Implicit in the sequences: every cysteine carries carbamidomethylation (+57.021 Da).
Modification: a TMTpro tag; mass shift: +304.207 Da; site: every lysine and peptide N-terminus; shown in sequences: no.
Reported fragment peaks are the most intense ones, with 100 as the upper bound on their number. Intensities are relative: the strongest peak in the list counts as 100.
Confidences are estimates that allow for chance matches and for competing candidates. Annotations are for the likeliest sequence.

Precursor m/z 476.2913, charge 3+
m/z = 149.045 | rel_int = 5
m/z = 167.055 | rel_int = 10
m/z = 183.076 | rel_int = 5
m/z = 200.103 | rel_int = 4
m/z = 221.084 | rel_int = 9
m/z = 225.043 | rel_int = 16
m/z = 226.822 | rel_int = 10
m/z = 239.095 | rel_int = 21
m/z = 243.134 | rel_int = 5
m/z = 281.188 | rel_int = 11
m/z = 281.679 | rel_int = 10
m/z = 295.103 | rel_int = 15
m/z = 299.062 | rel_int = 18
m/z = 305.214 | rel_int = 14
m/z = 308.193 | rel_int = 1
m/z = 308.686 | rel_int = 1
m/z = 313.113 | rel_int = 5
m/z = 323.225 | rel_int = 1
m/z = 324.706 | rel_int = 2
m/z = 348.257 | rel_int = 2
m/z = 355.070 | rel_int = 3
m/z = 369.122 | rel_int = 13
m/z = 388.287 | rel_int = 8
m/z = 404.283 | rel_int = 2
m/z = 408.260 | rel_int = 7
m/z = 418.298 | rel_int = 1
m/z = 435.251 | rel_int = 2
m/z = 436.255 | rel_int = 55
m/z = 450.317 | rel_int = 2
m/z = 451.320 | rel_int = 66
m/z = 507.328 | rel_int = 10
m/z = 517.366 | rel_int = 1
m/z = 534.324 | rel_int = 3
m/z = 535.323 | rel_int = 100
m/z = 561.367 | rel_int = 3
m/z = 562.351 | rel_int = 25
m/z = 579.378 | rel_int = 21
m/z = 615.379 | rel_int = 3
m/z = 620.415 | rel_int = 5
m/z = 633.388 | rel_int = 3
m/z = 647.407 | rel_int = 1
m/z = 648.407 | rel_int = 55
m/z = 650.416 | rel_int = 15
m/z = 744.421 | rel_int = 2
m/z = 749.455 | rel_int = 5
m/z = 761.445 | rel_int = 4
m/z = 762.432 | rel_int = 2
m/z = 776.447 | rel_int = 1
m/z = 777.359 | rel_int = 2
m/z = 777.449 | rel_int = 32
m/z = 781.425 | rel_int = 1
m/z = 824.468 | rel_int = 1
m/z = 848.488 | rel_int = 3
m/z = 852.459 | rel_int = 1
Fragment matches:
y(1)+ +K: 451.320
y(2)+ +Q: 579.378
y(3)+ +A: 650.416
b(1)+ +M: 436.255
b(2)+ +V: 535.323
b(3)+ +L: 648.407
b(4)+ +E: 777.449
b(5)+ +A: 848.488
y(2)-H2O+: 561.367
y(2)-NH3+: 562.351
y(2)-NH3++: 281.679
y(3)-NH3+: 633.388
y(4)-H2O+: 761.445
y(4)-NH3+: 762.432
a(1)+: 408.260
a(2)+: 507.328
a(3)+: 620.415
a(4)+: 749.455
int(AQ): 200.103
int(LE): 243.134
cleaved tag: 305.214
Ranking:
1. MVLEAQK (high, 99%)
Modifications: only the fixed ones
Molecular formula: C51[13C]14H113N11[15N]4O17S
Intensity explained: 71%
Bonds covered: 6 of 6
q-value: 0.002
Neutral mass: 1425.852 Da

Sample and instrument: Protease for the digest: trypsin. The spectra were recorded on Orbitrap Fusion Lumos.